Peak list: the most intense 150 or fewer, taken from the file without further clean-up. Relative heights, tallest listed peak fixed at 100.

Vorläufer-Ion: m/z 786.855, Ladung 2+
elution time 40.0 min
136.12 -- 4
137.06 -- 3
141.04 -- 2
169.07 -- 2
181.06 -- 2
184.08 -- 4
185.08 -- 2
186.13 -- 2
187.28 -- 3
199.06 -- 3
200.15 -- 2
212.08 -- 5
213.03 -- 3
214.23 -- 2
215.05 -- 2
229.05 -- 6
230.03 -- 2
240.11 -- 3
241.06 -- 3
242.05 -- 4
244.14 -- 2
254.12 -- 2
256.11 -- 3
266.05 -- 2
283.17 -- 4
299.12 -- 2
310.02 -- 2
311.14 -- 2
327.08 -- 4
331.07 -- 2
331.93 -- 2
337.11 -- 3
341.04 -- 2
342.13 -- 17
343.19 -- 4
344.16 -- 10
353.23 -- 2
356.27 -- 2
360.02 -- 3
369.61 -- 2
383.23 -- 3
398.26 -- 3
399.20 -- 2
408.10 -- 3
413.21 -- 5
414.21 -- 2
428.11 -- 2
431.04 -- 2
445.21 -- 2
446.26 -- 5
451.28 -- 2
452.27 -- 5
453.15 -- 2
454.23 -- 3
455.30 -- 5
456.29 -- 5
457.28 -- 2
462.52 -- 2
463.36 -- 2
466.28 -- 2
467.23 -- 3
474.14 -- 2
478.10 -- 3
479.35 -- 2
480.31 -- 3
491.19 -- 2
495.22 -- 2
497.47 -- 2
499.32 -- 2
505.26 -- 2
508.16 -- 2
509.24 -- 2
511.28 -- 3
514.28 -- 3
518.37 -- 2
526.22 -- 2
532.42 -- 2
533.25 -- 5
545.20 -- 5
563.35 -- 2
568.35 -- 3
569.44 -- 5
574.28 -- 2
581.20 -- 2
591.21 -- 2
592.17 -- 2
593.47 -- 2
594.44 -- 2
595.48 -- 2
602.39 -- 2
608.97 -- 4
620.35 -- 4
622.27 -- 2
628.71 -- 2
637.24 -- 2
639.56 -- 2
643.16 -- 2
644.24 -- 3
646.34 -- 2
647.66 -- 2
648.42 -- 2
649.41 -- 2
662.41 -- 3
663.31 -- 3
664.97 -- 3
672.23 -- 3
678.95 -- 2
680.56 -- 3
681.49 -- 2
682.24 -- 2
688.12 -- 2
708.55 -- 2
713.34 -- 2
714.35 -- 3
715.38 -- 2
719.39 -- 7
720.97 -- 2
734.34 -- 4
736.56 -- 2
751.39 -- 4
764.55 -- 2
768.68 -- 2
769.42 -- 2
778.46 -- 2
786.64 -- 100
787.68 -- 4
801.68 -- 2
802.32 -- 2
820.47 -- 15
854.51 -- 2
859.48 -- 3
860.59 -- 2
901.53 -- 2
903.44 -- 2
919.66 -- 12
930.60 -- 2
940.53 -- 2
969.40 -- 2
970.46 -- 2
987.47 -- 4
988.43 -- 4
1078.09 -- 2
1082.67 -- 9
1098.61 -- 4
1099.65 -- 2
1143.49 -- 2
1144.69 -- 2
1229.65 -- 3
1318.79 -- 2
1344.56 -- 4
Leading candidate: NNDFYVTGESYAGK(+8.01), high, 99%
Formula: C63[13C]6H97N15[15N]2O25
Explained intensity: 19%
Protein match: Probable serine carboxypeptidase CPVL (CPVL, Q9H3G5)
Protein's organism: Homo sapiens
Neutral mass: 1571.695 Da
Stretches of unproven order: G13-K14
Labelled peaks: [(136.12, "Y immonium"), (212.08, "y2"), (229.05, "b2"), (283.17, "y3"), (327.08, "b3-17"), (344.16, "b3"), (446.26, "y4"), (474.14, "b4-17"), (491.19, "b4"), (533.25, "y5"), (637.24, "b5-17"), (662.41, "y6"), (719.39, "y7"), (820.47, "y8"), (854.51, "b7"), (919.66, "y9"), (1082.67, "y10"), (1229.65, "y11")]

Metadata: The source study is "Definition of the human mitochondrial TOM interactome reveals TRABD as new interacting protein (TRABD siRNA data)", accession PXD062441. The sample material stems from Homo sapiens. Recorded for this sample: strain: HEK293 Flp-In T-REx; material: whole cell lysate; medium: SILAC DMEM high glucose with 10% dialyzed FBS; time: 72 h after siRNA transfection; silac mix: TRABD siRNA versus non-targeting siRNA. Enzymatic digestion was performed using trypsin. Fragmentation: HCD; instrument: Orbitrap Ascend. The fragment scans are low resolution (about ±0.5 m/z).